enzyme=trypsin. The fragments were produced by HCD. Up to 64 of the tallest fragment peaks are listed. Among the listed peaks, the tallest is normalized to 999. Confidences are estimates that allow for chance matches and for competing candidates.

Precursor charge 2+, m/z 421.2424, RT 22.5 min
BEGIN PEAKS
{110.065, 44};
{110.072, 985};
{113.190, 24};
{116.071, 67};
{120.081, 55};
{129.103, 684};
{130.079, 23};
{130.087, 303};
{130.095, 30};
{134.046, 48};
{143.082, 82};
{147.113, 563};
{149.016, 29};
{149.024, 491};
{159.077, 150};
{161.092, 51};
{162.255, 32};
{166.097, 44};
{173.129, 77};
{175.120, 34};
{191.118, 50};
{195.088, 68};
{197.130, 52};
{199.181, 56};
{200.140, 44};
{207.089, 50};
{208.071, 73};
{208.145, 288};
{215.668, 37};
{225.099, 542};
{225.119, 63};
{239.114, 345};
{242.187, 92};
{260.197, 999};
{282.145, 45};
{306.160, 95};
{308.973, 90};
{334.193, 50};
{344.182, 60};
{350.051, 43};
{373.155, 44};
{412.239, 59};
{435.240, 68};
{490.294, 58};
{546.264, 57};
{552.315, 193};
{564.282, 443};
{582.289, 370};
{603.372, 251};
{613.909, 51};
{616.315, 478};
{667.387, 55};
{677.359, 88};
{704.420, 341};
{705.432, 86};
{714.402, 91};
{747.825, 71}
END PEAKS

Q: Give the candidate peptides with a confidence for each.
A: HTLTQ(+0.98)IK (99%)

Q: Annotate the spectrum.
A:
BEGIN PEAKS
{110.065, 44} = unassigned;
{110.072, 985} = immonium H;
{113.190, 24} = unassigned;
{116.071, 67} = unassigned;
{120.081, 55} = unassigned;
{129.103, 684} = y1-H2O;
{130.079, 23} = unassigned;
{130.087, 303} = y1-NH3;
{130.095, 30} = unassigned;
{134.046, 48} = unassigned;
{143.082, 82} = unassigned;
{147.113, 563} = y1;
{149.016, 29} = unassigned;
{149.024, 491} = unassigned;
{159.077, 150} = unassigned;
{161.092, 51} = unassigned;
{162.255, 32} = unassigned;
{166.097, 44} = unassigned;
{173.129, 77} = unassigned;
{175.120, 34} = unassigned;
{191.118, 50} = unassigned;
{195.088, 68} = unassigned;
{197.130, 52} = unassigned;
{199.181, 56} = unassigned;
{200.140, 44} = unassigned;
{207.089, 50} = unassigned;
{208.071, 73} = unassigned;
{208.145, 288} = unassigned;
{215.668, 37} = unassigned;
{225.099, 542} = unassigned;
{225.119, 63} = unassigned;
{239.114, 345} = b2;
{242.187, 92} = y2-H2O;
{260.197, 999} = y2;
{282.145, 45} = unassigned;
{306.160, 95} = unassigned;
{308.973, 90} = unassigned;
{334.193, 50} = unassigned;
{344.182, 60} = LTQ(+0.98) internal;
{350.051, 43} = unassigned;
{373.155, 44} = unassigned;
{412.239, 59} = parent-H2O²⁺;
{435.240, 68} = b4-H2O;
{490.294, 58} = unassigned;
{546.264, 57} = unassigned;
{552.315, 193} = unassigned;
{564.282, 443} = b5-H2O;
{582.289, 370} = b5;
{603.372, 251} = y5;
{613.909, 51} = unassigned;
{616.315, 478} = unassigned;
{667.387, 55} = unassigned;
{677.359, 88} = b6-H2O;
{704.420, 341} = y6;
{705.432, 86} = unassigned;
{714.402, 91} = unassigned;
{747.825, 71} = unassigned
END PEAKS

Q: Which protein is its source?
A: T-complex protein 1 subunit zeta (CCT6A, P40227), residues 382 to 388.

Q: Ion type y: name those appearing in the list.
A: y1, y2, y5 and y6.

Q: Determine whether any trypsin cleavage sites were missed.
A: It has none.

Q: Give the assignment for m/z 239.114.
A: m/z 239.114 is b2: the first 2 residues (HT), charge 1+.